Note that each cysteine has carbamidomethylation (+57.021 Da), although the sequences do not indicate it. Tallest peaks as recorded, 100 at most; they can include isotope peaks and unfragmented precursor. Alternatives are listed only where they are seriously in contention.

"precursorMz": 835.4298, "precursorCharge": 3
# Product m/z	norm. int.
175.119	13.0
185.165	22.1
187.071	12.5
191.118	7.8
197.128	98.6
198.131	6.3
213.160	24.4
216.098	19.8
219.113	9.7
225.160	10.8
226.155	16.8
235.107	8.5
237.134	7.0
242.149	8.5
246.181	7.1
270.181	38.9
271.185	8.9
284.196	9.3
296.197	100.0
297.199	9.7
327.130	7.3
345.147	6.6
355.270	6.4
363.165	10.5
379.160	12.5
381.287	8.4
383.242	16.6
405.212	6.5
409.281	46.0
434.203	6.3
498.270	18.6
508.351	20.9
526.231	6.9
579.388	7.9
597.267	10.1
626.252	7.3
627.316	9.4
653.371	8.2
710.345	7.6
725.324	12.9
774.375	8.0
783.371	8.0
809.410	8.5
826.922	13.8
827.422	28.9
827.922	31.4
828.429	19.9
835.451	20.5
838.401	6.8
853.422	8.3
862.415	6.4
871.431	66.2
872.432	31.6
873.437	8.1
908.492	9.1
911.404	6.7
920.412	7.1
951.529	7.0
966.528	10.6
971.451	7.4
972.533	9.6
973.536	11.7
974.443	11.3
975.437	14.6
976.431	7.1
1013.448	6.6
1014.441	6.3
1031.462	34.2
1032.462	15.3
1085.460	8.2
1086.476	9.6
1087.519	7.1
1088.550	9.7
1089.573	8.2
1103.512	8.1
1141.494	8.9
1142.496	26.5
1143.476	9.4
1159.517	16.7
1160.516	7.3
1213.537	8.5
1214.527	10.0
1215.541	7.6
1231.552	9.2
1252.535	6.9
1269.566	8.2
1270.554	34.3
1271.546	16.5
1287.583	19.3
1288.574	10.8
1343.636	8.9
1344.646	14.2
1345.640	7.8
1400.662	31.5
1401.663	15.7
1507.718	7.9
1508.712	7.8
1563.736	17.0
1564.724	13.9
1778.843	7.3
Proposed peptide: (+26)-GLVLVAFSQYLQQCPFEDHVK
Confidence: 0.90
Modifications: an acetaldehyde adduct on the N-terminus
Matched intensity: 60%
Bond coverage: 17 of 20
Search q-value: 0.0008
From protein: Albumin (ALB, A0A384C9B0)
Position in protein: 45-65
Observed mass: 2503.268 Da
Fragment matches:
internal LV-CO: 185.165
internal AF-CO: 191.118
b2: 197.128
b2 iso1: 198.131
internal LV: 213.160
internal SQ: 216.098
internal AF: 219.113
internal FS: 235.107
internal HV: 237.134
internal LQ: 242.149
y2: 246.181
internal LVA: 284.196
b3: 296.197
b3 iso1: 297.199
internal FSQ: 363.165
internal SQY: 379.160
a4: 381.287
y3: 383.242
internal QYL: 405.212
b4: 409.281
internal AFSQ: 434.203
y4: 498.270
b5: 508.351
internal FSQY: 526.231
b6: 579.388
y5: 627.316
internal PFEDHV: 725.324
y6: 774.375
y7-H2O: 853.422
y7: 871.431
y7 iso1: 872.432
y7 iso2: 873.437
y8-H2O: 1013.448
y8: 1031.462
y8 iso1: 1032.462
y9-H2O: 1141.494
y9-NH3: 1142.496
y9: 1159.517
y9 iso1: 1160.516
y10-H2O: 1269.566
y10-NH3: 1270.554
y10: 1287.583
y11: 1400.662
y11 iso1: 1401.663
y12: 1563.736
y14: 1778.843

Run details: The sample under study is from Ursus arctos arctos. Sample conditions: material: blood plasma (EDTA); extract: 50K MWCO filter permeate. For digestion, trypsin was used. Acquisition details: instrument Q Exactive HF, fragmentation HCD.